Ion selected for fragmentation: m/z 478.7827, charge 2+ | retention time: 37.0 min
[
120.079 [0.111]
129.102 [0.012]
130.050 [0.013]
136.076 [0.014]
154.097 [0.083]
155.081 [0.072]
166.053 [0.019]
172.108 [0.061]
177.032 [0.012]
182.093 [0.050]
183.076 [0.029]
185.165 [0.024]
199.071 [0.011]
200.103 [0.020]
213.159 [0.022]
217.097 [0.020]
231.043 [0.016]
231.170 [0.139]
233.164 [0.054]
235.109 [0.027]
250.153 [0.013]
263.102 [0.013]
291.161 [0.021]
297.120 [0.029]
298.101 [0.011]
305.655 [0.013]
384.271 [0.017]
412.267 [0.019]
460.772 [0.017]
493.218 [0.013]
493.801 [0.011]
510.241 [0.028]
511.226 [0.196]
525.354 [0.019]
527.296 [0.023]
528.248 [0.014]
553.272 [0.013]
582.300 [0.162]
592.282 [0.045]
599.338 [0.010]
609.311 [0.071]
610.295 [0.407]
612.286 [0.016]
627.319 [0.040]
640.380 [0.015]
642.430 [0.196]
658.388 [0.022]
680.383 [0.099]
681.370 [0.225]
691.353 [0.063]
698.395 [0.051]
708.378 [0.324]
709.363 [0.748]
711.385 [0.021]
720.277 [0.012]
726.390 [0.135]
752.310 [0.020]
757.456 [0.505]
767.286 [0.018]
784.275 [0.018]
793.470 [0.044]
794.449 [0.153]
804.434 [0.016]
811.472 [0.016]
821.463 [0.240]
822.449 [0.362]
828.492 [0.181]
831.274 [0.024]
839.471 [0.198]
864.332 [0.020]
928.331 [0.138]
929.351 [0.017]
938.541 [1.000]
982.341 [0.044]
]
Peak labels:
231.170: y2 +LV
642.430: y6
757.456: y7 +D
828.492: y8 +A
200.103: b2 +QA
528.248: b5 +DGR
627.319: b6 +V
726.390: b7 +V
839.471: b8 +L
213.159: y2-H2O
811.472: y8-NH3
182.093: b2-H2O
183.076: b2-NH3
297.120: b3-H2O
298.101: b3-NH3
510.241: b5-H2O
511.226: b5-NH3
609.311: b6-H2O
610.295: b6-NH3
708.378: b7-H2O
709.363: b7-NH3
821.463: b8-H2O
822.449: b8-NH3
172.108: a2
698.395: a7
412.267: internal GRVV
Rank 1: QADGRVVLV (99%)
Modified residues: none
Intensity explained: 59%
Cleavages seen: 7 of 8
Source protein: Dual specificity tyrosine-phosphorylation-regulated kinase 3 (DYRK3, O43781)
Residues: 457-465
Species: Homo sapiens
Observed mass: 955.551 Da
Residues whose order the peaks leave open: G4-R5

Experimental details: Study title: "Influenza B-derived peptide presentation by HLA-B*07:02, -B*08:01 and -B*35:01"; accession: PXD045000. The material is from Homo sapiens. Experimental condition: strain: C1R.B*35:01; material: B-lymphoblastoid cells; genotype: transfected with HLA-B*35:01; treatment: uninfected; extract: HLA class I peptides immunopurified with W6/32 antibody; fraction: pool 6. Enzyme: none (no digestion step). MS/MS acquired on Q Exactive.